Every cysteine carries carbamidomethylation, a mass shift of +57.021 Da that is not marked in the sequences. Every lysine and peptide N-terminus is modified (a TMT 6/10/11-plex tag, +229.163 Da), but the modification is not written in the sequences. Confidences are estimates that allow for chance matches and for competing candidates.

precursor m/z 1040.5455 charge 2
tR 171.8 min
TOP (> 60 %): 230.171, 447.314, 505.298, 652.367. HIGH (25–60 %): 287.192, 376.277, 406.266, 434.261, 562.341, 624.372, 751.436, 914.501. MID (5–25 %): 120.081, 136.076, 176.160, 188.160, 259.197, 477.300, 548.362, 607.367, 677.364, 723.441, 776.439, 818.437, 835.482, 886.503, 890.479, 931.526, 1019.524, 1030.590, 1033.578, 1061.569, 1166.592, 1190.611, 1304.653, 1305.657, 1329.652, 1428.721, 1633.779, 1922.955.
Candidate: GFAFVYFENVDDAK
Certainty: 99%
Other candidates: none
Chemical formula: C93[13C]8H144N18[15N]2O27
Error: +2.2 ppm
Explained intensity: 93%
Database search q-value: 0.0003
Protein: Transformer-2 protein homolog beta (TRA2B, P62995)
Position in protein: 160-173
Protein's organism: Homo sapiens
Neutral mass: 2079.076 Da
Fragment annotation: y1 (376.277) | y2 (447.314) | y3 (562.341) | y4 (677.364) | y5 (776.439) | y6 (890.479) | y7 (1019.524) | y8 (1166.592) | y9 (1329.652) | y10 (1428.721) | b1 (287.192) | b2 (434.261) | b3 (505.298) | b4 (652.367) | b5 (751.436) | b6 (914.501) | b7 (1061.569) | b8 (1190.611) | b9 (1304.653) | b12 (1633.779) | a1 (259.197) | a2 (406.266) | a3 (477.300) | a4 (624.372) | a5 (723.441) | a6 (886.503) | a7 (1033.578) | immonium F (120.081) | immonium Y (136.076) | cleaved tag (230.171) | b9 isotope (1305.657)

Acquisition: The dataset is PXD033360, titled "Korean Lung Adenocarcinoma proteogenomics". Taxon: Homo sapiens. Experimental condition: material: lung tissue; clinical group: never-smoker lung adenocarcinoma without EGFR or ALK alteration; extract: tryptic peptides, high-pH reversed-phase fraction, global proteome; fraction: 8. Proteins were cut into peptides with trypsin. Fragment spectra were generated by HCD and measured on Q Exactive.